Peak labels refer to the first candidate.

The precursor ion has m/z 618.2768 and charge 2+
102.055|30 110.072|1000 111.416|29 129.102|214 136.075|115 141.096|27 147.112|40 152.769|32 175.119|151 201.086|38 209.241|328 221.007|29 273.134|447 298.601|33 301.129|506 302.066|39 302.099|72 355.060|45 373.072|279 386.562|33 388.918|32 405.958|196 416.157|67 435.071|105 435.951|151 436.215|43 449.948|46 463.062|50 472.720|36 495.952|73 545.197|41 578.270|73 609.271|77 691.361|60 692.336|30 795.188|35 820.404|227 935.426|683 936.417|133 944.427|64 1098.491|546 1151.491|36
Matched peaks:
102.06  imm. E
110.07  imm. H
136.08  imm. Y
175.12  y1
273.13  a2
301.13  b2
416.16  b3
545.20  b4
578.27  y5
609.27  precursor-H2O²⁺
691.36  y6
820.40  y7
935.43  y8
1098.49  y9
Peptide candidates: {"HYDELNTGMR": "99%"}
Mods: none; Elemental formula: C51H78N16O18S; Mass error: -0.8 ppm; Bonds covered: 6 of 9; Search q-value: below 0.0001

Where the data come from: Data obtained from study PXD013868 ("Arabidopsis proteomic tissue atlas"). The sample is from Arabidopsis thaliana. Enzyme used for proteolysis: trypsin. Precursors were fragmented using HCD; instrument: Q Exactive HF.